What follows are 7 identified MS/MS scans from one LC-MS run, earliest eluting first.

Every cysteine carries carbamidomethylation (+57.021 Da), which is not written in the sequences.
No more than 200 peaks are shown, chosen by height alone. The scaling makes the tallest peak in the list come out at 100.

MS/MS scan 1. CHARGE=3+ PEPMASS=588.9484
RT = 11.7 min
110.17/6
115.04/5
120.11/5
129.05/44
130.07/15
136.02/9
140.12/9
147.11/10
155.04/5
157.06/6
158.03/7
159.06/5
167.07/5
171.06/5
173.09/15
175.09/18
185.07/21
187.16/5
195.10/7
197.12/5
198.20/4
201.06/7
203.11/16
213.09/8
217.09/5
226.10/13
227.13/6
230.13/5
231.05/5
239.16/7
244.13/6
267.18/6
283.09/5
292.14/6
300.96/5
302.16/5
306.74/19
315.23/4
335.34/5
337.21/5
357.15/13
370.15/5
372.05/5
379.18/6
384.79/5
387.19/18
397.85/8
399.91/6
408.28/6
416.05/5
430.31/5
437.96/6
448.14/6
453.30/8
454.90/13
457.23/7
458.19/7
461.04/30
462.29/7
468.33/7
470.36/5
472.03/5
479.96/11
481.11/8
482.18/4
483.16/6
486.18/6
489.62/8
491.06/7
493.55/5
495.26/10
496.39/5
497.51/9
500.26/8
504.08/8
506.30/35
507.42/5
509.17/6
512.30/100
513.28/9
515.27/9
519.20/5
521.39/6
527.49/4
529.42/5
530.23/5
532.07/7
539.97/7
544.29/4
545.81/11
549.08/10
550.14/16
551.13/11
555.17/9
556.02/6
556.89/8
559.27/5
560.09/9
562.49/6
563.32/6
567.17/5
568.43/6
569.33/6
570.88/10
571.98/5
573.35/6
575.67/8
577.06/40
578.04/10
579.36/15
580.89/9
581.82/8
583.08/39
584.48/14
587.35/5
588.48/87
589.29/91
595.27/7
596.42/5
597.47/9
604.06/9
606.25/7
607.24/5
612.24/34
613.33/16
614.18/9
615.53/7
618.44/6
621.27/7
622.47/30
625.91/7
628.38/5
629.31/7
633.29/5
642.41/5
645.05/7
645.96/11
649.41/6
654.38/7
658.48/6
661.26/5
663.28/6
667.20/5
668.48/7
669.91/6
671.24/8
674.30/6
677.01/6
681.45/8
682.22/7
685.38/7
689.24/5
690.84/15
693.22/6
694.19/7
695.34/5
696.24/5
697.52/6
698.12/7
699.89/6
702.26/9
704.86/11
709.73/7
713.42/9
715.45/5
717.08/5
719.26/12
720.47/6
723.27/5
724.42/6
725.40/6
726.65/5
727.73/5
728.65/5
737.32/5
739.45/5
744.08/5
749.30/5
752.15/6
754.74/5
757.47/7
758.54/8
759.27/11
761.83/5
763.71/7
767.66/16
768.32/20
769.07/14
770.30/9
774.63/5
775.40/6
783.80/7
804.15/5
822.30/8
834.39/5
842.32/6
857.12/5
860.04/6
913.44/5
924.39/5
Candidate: ETPGHSGWAETPKPDR (0.99)
Mods: none; Measured neutral mass: 1763.823 Da
Peak identities:
* 175.09 = y1
* 203.11 = a2
* 213.09 = b2-H2O
* 357.15 = y6^2 or a4
* 387.19 = y3
* 512.30 = y14^3
* 515.27 = y4
* 577.06 = b11^2
* 583.08 = p-H2O^3
* 612.24 = y5
* 613.33 = y5 isotope
* 622.47 = y11^2
* 690.84 = y12^2
* 713.42 = y6
* 719.26 = y13^2
* 913.44 = y8

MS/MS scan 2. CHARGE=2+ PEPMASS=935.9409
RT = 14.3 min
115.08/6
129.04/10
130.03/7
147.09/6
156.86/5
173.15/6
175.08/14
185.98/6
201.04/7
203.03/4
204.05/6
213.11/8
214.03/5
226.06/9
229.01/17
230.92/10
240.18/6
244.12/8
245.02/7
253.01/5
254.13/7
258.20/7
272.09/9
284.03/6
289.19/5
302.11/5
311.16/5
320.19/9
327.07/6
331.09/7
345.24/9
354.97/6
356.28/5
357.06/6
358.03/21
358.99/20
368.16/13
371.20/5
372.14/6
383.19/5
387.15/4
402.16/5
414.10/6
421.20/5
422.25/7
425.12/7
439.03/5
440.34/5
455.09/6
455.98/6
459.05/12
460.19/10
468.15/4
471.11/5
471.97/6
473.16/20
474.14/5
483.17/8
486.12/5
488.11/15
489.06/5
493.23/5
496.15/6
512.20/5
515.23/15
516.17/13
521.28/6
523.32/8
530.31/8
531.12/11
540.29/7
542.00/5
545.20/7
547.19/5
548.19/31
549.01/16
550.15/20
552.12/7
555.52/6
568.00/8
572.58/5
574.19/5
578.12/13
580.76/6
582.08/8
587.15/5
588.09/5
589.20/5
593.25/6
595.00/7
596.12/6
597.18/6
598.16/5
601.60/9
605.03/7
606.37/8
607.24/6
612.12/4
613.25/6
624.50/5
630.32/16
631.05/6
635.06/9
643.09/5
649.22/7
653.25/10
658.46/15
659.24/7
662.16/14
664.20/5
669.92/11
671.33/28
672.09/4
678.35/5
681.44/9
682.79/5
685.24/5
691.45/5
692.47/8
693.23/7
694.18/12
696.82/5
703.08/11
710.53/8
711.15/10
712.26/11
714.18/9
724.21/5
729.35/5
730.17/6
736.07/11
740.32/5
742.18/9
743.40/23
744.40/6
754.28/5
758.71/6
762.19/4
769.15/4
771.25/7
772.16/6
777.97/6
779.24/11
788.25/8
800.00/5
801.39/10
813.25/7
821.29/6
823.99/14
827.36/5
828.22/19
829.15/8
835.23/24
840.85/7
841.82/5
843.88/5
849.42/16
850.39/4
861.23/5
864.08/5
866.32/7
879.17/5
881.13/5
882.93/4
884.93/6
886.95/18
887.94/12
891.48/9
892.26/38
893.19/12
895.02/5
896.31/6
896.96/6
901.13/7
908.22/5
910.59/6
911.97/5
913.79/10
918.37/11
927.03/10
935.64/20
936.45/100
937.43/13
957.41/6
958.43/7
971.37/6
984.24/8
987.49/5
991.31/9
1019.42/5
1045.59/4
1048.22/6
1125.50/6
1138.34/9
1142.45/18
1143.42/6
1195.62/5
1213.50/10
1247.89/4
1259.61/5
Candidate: DDQEVAAGQGSAAPTPAASK (0.99)
Mods: none; Measured neutral mass: 1869.867 Da
Peak identities:
* 147.09 = y1
* 203.03 = a2
* 230.92 = b2
* 331.09 = a3
* 471.11 = b4-NH3
* 473.16 = y5
* 474.14 = y5 isotope
* 488.11 = b4
* 489.06 = b4 isotope
* 574.19 = y6
* 587.15 = b5
* 671.33 = y7
* 711.15 = b7-H2O
* 712.26 = b7-NH3
* 729.35 = b7
* 769.15 = b8-NH3
* 813.25 = y9
* 896.31 = b9-H2O
* 927.03 = p-H2O^2
* 957.41 = y11
* 971.37 = b10
* 1142.45 = y13
* 1143.42 = y13 isotope
* 1213.50 = y14

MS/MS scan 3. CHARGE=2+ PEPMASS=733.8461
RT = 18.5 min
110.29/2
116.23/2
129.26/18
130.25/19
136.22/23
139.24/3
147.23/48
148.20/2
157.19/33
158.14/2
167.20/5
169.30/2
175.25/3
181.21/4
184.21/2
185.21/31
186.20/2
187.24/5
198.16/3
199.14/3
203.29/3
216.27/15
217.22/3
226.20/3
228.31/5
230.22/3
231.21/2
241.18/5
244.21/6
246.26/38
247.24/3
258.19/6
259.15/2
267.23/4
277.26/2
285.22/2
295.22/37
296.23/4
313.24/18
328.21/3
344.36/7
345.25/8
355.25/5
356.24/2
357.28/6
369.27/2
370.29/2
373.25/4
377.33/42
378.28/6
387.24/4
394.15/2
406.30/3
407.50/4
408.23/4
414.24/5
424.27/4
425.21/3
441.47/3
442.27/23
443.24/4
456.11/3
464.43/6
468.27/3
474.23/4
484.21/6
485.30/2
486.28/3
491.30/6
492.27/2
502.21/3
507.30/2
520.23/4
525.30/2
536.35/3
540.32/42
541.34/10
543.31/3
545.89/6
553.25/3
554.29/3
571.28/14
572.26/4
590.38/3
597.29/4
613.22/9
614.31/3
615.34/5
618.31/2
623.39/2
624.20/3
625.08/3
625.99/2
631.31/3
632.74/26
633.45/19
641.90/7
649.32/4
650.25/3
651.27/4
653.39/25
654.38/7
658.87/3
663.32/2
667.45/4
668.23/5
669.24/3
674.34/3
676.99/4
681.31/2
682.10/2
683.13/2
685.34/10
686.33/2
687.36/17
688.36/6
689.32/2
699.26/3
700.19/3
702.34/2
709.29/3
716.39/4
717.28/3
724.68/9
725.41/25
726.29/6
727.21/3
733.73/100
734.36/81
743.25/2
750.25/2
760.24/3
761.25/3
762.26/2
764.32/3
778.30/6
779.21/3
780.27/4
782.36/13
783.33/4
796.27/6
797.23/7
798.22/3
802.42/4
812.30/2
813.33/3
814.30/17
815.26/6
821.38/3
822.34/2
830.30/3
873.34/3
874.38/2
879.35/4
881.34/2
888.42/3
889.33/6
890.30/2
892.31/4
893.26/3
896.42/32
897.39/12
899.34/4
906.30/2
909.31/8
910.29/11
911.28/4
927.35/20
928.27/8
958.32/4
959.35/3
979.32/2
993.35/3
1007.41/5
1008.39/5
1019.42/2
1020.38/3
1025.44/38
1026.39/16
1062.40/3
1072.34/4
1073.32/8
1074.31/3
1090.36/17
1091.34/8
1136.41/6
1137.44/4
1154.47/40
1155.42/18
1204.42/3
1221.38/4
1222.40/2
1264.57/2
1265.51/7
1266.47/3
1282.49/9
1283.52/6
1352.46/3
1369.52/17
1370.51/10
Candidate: PSQEENELYMVK (0.99)
Mods: none; Measured neutral mass: 1465.678 Da
Peak identities:
* 129.26 = y1-H2O
* 136.22 = Imm-Y
* 147.23 = y1
* 157.19 = a2
* 167.20 = b2-H2O
* 185.21 = b2
* 246.26 = y2
* 285.22 = a3
* 295.22 = b3-H2O
* 313.24 = b3
* 377.33 = y3
* 378.28 = y3 isotope
* 414.24 = a4
* 424.27 = b4-H2O
* 442.27 = b4
* 443.24 = b4 isotope
* 540.32 = y4
* 541.34 = y4 isotope
* 543.31 = a5
* 553.25 = b5-H2O
* 554.29 = b5-NH3
* 571.28 = b5
* 572.26 = b5 isotope
* 641.90 = y10^2
* 653.39 = y5
* 654.38 = y5 isotope
* 668.23 = b6-NH3
* 685.34 = b6
* 686.33 = b6 isotope
* 724.68 = p-H2O^2
* 782.36 = y6
* 783.33 = y6 isotope
* 796.27 = b7-H2O
* 797.23 = b7-NH3
* 798.22 = b7-NH3 isotope
* 814.30 = b7
* 815.26 = b7 isotope
* 896.42 = y7
* 897.39 = y7 isotope
* 909.31 = b8-H2O
* 927.35 = b8
* 928.27 = b8 isotope
* 1007.41 = y8-H2O
* 1025.44 = y8
* 1026.39 = y8 isotope
* 1072.34 = b9-H2O
* 1090.36 = b9
* 1091.34 = b9 isotope
* 1154.47 = y9
* 1155.42 = y9 isotope
* 1221.38 = b10
* 1222.40 = b10 isotope
* 1264.57 = y10-H2O
* 1265.51 = y10-NH3
* 1266.47 = y10-NH3 isotope
* 1282.49 = y10
* 1283.52 = y10 isotope
* 1369.52 = y11
* 1370.51 = y11 isotope

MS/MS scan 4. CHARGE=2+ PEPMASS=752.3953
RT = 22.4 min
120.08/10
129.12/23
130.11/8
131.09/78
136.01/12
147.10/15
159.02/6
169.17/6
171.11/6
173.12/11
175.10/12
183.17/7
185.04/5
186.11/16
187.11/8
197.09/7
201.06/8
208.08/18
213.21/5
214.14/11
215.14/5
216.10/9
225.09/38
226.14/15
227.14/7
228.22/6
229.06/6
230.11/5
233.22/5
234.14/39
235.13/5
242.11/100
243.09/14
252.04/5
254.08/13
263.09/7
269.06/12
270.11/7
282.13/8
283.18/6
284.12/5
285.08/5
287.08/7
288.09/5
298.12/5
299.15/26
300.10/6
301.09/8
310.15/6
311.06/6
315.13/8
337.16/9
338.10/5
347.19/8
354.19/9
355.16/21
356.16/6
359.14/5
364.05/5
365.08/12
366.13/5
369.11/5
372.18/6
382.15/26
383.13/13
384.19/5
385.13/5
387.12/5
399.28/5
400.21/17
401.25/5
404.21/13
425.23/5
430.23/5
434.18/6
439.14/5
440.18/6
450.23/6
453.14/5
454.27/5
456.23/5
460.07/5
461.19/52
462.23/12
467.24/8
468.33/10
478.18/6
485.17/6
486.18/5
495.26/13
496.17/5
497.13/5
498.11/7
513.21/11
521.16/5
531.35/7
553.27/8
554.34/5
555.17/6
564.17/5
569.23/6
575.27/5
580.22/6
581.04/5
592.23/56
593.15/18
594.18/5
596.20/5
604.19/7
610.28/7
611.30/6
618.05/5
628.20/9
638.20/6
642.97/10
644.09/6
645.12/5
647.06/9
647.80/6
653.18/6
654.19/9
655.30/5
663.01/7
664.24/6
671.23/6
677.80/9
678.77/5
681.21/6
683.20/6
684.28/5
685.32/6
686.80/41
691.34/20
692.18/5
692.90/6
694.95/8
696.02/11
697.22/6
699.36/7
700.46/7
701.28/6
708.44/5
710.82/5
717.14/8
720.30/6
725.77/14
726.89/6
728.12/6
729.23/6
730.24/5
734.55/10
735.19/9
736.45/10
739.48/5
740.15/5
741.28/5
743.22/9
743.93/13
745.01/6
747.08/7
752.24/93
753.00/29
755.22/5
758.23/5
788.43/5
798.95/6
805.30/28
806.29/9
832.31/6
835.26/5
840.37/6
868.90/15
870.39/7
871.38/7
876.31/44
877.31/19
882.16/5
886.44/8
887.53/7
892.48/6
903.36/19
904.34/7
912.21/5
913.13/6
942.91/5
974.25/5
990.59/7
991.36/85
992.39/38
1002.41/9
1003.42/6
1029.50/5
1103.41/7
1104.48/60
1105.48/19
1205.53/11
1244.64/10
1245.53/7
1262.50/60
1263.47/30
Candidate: LQGTIDANVMGGISK (0.99)
Mods: none; Measured neutral mass: 1502.776 Da
Peak identities:
* 129.12 = y1-H2O
* 147.10 = y1
* 214.14 = a2
* 216.10 = y2-H2O
* 225.09 = b2-NH3
* 234.14 = y2
* 242.11 = b2
* 282.13 = b3-NH3
* 299.15 = b3
* 347.19 = y3
* 372.18 = a4
* 382.15 = b4-H2O
* 387.12 = y4-NH3
* 400.21 = b4
* 401.25 = b4 isotope
* 404.21 = y4
* 461.19 = y5
* 462.23 = y5 isotope
* 495.26 = b5-H2O
* 513.21 = b5
* 592.23 = y6
* 593.15 = y6 isotope
* 610.28 = b6-H2O
* 628.20 = b6
* 691.34 = y7
* 692.18 = y7 isotope
* 696.02 = y14^2
* 699.36 = b7
* 743.22 = p-H2O^2
* 805.30 = y8
* 806.29 = y8 isotope
* 876.31 = y9
* 877.31 = y9 isotope
* 991.36 = y10
* 992.39 = y10 isotope
* 1104.48 = y11
* 1105.48 = y11 isotope
* 1205.53 = y12
* 1262.50 = y13
* 1263.47 = y13 isotope

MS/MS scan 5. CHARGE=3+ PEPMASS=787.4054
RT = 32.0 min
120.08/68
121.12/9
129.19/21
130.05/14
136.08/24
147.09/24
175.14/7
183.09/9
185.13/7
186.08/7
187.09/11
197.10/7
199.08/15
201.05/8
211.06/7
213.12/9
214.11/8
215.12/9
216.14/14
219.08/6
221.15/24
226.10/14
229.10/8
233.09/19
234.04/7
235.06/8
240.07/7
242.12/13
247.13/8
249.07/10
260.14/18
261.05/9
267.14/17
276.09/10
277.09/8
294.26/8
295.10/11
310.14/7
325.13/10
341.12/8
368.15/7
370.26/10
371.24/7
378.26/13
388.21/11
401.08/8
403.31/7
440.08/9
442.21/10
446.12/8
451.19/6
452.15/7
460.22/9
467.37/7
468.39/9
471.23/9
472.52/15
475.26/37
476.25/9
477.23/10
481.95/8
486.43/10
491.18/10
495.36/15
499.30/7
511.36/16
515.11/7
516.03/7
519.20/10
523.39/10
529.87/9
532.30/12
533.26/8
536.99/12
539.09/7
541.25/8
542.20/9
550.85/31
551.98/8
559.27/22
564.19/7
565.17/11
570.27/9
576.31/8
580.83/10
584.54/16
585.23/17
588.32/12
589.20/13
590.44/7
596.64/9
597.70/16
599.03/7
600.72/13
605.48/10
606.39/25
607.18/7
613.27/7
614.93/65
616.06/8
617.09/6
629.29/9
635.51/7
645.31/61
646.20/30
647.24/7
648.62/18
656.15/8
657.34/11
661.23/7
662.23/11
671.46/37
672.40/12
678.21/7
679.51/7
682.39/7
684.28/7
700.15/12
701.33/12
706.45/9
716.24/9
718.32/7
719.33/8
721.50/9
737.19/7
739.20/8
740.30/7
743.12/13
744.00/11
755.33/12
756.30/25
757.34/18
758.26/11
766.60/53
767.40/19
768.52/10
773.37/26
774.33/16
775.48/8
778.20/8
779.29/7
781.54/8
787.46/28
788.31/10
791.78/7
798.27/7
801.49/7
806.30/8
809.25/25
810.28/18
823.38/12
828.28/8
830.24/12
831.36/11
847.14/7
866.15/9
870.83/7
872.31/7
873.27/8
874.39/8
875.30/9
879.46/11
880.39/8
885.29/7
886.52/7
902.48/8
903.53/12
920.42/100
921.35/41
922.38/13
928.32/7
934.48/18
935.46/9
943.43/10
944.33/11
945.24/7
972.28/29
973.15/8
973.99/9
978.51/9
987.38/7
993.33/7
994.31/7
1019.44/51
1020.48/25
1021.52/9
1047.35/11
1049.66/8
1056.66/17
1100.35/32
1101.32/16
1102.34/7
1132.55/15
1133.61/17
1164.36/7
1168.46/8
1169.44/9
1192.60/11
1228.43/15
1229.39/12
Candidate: FFNREDYQQLVFQGLSQLK (0.99)
Mods: none; Measured neutral mass: 2359.194 Da
Peak identities:
* 120.08 = Imm-F
* 136.08 = Imm-Y
* 147.09 = y1
* 242.12 = y2-H2O
* 260.14 = y2
* 295.10 = b2
* 388.21 = y3
* 475.26 = y4
* 476.25 = y4 isotope
* 550.85 = b8^2
* 565.17 = b4
* 570.27 = y5-H2O
* 588.32 = y5
* 614.93 = b9^2
* 645.31 = y6
* 646.20 = y6 isotope
* 671.46 = b10^2
* 755.33 = y7-H2O
* 756.30 = y7-NH3
* 773.37 = y7
* 774.33 = y7 isotope
* 809.25 = b6
* 920.42 = y8
* 921.35 = y8 isotope
* 943.43 = b15^2
* 972.28 = b7
* 973.15 = b7 isotope
* 1019.44 = y9
* 1020.48 = y9 isotope
* 1100.35 = b8
* 1101.32 = b8 isotope
* 1132.55 = y10
* 1228.43 = b9
* 1229.39 = b9 isotope

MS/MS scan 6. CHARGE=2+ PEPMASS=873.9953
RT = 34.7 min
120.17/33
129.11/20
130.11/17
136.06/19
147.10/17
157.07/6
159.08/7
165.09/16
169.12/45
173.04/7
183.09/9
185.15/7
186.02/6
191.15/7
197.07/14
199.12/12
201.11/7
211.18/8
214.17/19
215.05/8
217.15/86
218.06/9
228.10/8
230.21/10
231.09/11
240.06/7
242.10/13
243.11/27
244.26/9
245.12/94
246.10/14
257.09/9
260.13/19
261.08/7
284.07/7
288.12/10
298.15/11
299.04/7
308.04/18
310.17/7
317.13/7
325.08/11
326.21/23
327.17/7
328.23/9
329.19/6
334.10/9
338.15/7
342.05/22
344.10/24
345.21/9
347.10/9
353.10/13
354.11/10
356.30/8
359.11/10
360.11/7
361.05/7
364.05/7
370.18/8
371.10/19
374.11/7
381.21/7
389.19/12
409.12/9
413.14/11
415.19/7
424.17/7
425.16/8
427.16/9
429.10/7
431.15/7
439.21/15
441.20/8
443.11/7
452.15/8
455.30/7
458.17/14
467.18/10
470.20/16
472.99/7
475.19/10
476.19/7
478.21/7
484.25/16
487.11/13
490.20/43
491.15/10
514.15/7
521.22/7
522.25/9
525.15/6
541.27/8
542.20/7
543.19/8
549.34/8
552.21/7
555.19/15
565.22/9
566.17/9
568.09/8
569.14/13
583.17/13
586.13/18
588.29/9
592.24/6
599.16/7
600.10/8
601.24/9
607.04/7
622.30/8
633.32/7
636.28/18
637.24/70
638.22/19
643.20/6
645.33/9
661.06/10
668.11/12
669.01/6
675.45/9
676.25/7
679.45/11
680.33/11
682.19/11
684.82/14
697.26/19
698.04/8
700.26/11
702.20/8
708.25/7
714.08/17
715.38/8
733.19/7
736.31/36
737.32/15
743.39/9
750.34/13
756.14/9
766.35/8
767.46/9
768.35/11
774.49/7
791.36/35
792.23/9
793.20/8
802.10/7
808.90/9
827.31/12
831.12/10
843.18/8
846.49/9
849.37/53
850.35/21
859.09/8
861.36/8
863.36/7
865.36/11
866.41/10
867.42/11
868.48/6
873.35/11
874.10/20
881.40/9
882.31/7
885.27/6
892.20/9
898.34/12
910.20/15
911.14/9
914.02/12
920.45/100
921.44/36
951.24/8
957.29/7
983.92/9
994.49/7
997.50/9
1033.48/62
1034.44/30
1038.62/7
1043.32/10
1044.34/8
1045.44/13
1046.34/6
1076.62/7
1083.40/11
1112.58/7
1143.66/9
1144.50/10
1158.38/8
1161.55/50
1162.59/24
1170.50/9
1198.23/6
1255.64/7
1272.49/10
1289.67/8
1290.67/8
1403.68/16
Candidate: IMVNQQLALVFTELK (0.99)
Mods: none; Measured neutral mass: 1745.976 Da
Peak identities:
* 120.17 = Imm-F
* 147.10 = y1
* 217.15 = a2
* 242.10 = y2-H2O
* 243.11 = y2-NH3
* 245.12 = b2
* 260.13 = y2
* 344.10 = b3
* 371.10 = y3-H2O
* 389.19 = y3
* 425.16 = y7^2
* 441.20 = b4-NH3
* 458.17 = b4
* 490.20 = y4
* 491.15 = y4 isotope
* 569.14 = b5-NH3
* 586.13 = b5
* 637.24 = y5
* 638.22 = y5 isotope
* 697.26 = b6-NH3
* 736.31 = y6
* 737.32 = y6 isotope
* 827.31 = b7
* 849.37 = y7
* 850.35 = y7 isotope
* 881.40 = b8-NH3
* 898.34 = b8
* 920.45 = y8
* 921.44 = y8 isotope
* 994.49 = b9-NH3
* 1033.48 = y9
* 1034.44 = y9 isotope
* 1161.55 = y10
* 1162.59 = y10 isotope
* 1289.67 = y11
* 1290.67 = y11 isotope
* 1403.68 = y12

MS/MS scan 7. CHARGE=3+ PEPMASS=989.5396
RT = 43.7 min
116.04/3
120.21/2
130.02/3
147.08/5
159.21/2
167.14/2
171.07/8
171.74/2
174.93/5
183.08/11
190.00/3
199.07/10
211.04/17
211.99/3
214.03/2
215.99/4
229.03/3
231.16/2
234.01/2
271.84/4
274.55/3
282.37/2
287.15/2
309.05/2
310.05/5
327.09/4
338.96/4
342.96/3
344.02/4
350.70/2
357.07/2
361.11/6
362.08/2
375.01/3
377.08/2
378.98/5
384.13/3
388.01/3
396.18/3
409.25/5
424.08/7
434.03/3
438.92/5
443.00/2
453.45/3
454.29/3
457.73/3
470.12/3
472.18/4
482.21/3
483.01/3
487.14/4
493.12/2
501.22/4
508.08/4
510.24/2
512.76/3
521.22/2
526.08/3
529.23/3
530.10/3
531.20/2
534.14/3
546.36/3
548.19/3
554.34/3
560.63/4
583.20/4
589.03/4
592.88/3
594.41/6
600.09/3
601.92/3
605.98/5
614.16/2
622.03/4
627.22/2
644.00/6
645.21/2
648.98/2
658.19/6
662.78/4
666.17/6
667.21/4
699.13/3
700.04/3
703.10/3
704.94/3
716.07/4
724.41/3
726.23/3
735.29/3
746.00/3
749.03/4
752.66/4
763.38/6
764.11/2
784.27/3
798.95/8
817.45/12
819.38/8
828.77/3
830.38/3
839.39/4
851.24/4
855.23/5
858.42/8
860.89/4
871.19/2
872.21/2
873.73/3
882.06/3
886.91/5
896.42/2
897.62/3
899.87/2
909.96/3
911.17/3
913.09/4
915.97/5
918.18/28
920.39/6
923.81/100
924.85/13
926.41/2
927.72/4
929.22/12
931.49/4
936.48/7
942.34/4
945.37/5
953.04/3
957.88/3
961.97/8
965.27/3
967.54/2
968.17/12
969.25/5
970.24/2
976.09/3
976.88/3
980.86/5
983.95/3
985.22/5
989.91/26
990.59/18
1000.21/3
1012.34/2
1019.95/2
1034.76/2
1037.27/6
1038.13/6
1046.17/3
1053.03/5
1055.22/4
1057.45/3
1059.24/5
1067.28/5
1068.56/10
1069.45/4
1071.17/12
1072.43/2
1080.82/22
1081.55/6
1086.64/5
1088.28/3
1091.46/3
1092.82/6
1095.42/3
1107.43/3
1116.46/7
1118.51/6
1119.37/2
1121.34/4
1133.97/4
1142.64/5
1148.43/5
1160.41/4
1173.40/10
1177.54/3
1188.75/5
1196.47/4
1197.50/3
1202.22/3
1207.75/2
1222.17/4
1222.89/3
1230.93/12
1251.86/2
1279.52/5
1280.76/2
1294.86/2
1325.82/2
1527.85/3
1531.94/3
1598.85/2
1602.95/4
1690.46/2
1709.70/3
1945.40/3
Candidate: VVPLVNNASESFLASLEEHLMLLVVSR (0.99)
Mods: none; Measured neutral mass: 2965.597 Da
Peak identities:
* 171.07 = a2
* 199.07 = b2
* 817.45 = y7
* 923.81 = y25^3
* 929.22 = y16^2
* 1080.82 = y19^2
* 1173.40 = y21^2
* 1325.82 = y11

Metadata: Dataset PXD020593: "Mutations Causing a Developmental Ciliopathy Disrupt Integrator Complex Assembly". The study's record names Drosophila melanogaster and Homo sapiens. For digestion, trypsin was used. Mass spectrometer: Orbitrap Fusion. Low-resolution MS/MS; allow 0.5 m/z on fragment masses.